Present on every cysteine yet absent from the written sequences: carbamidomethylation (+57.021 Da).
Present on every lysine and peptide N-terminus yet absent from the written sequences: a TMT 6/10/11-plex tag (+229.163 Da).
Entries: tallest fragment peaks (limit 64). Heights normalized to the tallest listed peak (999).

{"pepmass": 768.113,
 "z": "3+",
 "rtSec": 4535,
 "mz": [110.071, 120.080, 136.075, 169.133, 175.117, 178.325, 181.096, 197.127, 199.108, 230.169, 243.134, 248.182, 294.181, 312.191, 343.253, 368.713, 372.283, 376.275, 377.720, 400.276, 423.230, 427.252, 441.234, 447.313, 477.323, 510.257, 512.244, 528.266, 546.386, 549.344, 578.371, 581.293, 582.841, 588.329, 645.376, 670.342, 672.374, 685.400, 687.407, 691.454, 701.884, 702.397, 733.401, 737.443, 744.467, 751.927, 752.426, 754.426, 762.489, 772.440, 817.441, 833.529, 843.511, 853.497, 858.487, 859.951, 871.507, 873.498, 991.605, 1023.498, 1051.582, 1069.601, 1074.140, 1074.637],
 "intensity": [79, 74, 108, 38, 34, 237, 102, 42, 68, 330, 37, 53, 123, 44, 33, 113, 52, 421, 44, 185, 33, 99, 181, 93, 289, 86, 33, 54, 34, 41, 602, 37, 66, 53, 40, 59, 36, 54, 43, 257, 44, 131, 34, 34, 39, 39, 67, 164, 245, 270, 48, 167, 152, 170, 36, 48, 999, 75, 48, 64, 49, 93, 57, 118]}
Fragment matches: [(169.133, "int. VP-CO"), (181.096, "int. PT-H2O"), (197.127, "int. VP"), (199.108, "int. PT"), (230.169, "whole tag"), (243.134, "int. LE"), (294.181, "int. PTL-H2O"), (312.191, "int. PTL"), (372.283, "a2"), (376.275, "y1"), (400.276, "b2"), (441.234, "int. PTLE"), (477.323, "y2"), (528.266, "int. PTLES"), (578.371, "y3"), (691.454, "y4"), (754.426, "b6-H2O"), (762.489, "y5"), (772.440, "b6"), (833.529, "y6"), (843.511, "a7"), (853.497, "b7-H2O"), (871.507, "b7"), (991.605, "y8"), (1069.601, "b9")]
Candidates, best first:
- GIPSTSVPTLESAAAITTK (0.99)
Chemical formula: C96[13C]8H178N22[15N]2O33; Matched intensity: 68%; Bond coverage: 11 of 18; From protein: Phosphatase and actin regulator 4 (PHACTR4, Q8IZ21); Organism: Homo sapiens; Neutral mass: 2301.317 Da; Stretches of unproven order: G1-I2, P3-S6, P8-T9, L10-E11, S12-A13

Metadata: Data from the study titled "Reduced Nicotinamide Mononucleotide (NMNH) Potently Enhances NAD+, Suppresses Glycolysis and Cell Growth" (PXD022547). Taxonomy: Homo sapiens. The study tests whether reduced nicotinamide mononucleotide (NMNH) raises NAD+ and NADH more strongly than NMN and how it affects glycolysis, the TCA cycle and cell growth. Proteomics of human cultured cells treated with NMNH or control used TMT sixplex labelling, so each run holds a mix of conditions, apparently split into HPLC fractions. Conditions of this sample: material: cultured cells. The digestion used trypsin. Spectra were recorded on Orbitrap Fusion Lumos using HCD fragmentation.